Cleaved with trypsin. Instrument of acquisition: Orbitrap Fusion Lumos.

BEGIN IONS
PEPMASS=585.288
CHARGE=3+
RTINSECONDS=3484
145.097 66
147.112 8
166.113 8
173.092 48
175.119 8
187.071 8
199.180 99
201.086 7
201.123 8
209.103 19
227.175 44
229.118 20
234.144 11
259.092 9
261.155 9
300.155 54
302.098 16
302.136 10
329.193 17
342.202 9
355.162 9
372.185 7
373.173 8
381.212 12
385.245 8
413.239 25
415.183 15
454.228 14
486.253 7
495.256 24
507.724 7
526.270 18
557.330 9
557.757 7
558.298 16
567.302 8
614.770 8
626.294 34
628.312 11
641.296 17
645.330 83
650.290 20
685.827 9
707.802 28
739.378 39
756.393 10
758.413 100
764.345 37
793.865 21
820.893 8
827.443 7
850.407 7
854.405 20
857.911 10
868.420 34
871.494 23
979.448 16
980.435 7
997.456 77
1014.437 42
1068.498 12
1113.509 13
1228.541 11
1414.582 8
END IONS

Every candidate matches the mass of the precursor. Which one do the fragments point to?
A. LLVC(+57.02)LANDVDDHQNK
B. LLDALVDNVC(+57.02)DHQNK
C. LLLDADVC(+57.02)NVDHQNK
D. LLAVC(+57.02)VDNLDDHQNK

C. Ion matches (b and y): 7 for A, 13 for B, 16 for C and 7 for D.

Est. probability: 99%
Fragment assignments:
ion	m/z
y(1)	147.11
a(2)	199.18
b(2)	227.18
y(2)	261.16
DAD internal	302.10
LLD internal	342.20
y(3)-NH3	372.19
LDAD internal	415.18
y(8)^2	507.72
y(4)	526.27
y(10)^2	614.77
y(5)	641.30
y(11)^2	650.29
y(12)^2	707.80
y(13)^2	764.35
y(14)^2	820.89
y(7)	854.41
b(9)-NH3	997.46
y(8)	1014.44
y(9)	1113.51
y(10)	1228.54
y(12)	1414.58
Likely co-fragmented peptide: ADLLLSTQPGR (2+, m/z 585.83): y(1) 175.12, b(2) 187.07, b(3) 300.16, y(3) 329.19, b(4) 413.24, y(5) 558.30, y(6) 645.33, y(7) 758.41, y(8) 871.49